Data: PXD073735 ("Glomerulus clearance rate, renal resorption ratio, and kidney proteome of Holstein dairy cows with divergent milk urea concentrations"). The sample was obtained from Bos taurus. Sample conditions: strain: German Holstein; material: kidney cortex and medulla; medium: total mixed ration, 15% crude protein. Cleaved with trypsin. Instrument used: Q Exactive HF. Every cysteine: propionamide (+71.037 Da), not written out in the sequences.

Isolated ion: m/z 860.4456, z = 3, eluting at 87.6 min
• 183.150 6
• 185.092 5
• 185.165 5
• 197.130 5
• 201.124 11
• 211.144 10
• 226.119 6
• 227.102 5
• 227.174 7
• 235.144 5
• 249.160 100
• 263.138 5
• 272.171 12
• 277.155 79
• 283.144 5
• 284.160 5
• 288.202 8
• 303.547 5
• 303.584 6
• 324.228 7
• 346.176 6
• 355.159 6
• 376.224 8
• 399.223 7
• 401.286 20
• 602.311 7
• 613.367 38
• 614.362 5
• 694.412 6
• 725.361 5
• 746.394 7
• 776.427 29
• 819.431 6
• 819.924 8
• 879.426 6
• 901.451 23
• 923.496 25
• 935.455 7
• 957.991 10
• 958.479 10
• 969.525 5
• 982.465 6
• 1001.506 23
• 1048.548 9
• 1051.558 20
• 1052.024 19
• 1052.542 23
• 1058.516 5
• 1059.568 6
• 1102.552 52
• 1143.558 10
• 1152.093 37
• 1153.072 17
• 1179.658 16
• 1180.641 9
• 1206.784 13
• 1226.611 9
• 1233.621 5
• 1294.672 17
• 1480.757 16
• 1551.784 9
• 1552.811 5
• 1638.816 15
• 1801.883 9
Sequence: LYVTTSLYSAWDKQFYPDLIR
Estimated confidence: confident
Formula: C123H179N27O34 | Theoretical neutral mass: 2578.3108 Da | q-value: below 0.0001 | Species: Bos taurus | Neutral mass: 2578.315 Da | Residues whose order the peaks leave open: P17-D18, I20-R21
Fragment annotation: 249.160 [a2]; 277.155 [b2]; 1102.552 [y18(2+)]; 613.367 [y5]; 1152.093 [y19(2+)]; 776.427 [y6]; 923.496 [y7]; 901.451 [y14(2+)]; 1001.506 [y16(2+)]; 1051.558 [y8]; 401.286 [y3]; 1052.024 [y17(2+)]; 1294.672 [y10]; 1179.658 [y9]; 1480.757 [y11]; 1638.816 [y13]; 201.124 [VT internal]; 957.991 [y15(2+)]; 1143.558 [y19-17(2+)]; 1801.883 [y14]; 1551.784 [y12]; 288.202 [y2]; 376.224 [b3]; 819.924 [y13(2+)]; 227.174 [LI internal]; 235.144 [YV-28 internal]; 263.138 [YV internal]; 1233.621 [y20(2+)]